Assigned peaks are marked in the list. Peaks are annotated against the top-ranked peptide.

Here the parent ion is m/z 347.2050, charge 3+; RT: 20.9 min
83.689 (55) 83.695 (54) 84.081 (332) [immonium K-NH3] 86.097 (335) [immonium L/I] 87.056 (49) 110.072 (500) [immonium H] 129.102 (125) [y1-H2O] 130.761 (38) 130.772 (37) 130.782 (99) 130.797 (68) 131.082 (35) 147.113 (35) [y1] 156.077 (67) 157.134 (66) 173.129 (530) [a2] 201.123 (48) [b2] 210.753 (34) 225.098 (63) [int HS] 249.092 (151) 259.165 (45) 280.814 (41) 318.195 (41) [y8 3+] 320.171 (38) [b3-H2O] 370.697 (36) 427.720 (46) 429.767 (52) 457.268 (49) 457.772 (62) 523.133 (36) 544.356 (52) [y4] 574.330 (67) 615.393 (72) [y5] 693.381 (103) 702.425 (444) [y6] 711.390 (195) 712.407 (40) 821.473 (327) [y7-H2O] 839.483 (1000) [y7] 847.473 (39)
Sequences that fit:
  SLHSAIRQK: 0.99
Molecular formula: C44H78N16O13
Precursor error: -0.2 ppm
Matched intensity: 72%
Bonds covered: 6 of 8
Residues the ladder does not order: I6-Q8

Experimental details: Species sampled: Homo sapiens. Sample details: material: lung tumor tissue; clinical group: non-small cell lung carcinoma; extract: MHC class I immunoprecipitation (W6/32), eluted peptides. No protease was added before measurement. Spectra from orbitrap.